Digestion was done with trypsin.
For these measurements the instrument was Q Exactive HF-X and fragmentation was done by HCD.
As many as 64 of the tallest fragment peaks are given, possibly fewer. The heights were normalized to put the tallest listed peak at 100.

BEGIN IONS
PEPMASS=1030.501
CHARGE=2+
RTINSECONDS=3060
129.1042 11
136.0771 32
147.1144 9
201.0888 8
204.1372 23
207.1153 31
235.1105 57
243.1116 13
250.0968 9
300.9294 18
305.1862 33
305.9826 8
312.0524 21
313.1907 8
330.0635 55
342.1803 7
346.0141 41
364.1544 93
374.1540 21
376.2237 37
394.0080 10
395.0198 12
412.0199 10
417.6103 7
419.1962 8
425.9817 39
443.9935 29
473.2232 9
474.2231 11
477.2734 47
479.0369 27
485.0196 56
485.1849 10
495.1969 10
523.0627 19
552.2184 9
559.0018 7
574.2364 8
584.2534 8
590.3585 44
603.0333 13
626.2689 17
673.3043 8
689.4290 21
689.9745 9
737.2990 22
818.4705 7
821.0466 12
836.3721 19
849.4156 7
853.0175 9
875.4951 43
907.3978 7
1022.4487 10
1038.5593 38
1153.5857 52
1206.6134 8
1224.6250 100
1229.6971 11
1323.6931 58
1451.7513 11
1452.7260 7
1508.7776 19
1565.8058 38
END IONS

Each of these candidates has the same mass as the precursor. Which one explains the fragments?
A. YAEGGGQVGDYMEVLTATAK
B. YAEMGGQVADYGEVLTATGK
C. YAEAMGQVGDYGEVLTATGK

B, YAEMGGQVADYGEVLTATGK.

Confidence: 99%
Fragment assignments: 129.1042 is y1-H2O+, 136.0771 is imm(Y), 147.1144 is y1+, 201.0888 is int AE, 204.1372 is y2+, 207.1153 is a2+, 235.1105 is b2+, 243.1116 is int GGQ, 305.1862 is y3+, 342.1803 is int GGQV, 364.1544 is b3+, 374.1540 is int MGGQ, 376.2237 is y4+, 477.2734 is y5+, 495.1969 is b4+, 552.2184 is b5+, 590.3585 is y6+, 689.4290 is y7+, 737.2990 is b7+, 818.4705 is y8+, 836.3721 is b8+, 875.4951 is y9+, 1038.5593 is y10+, 1153.5857 is y11+, 1206.6134 is y12-H2O+, 1224.6250 is y12+, 1323.6931 is y13+, 1451.7513 is y14+, 1508.7776 is y15+, 1565.8058 is y16+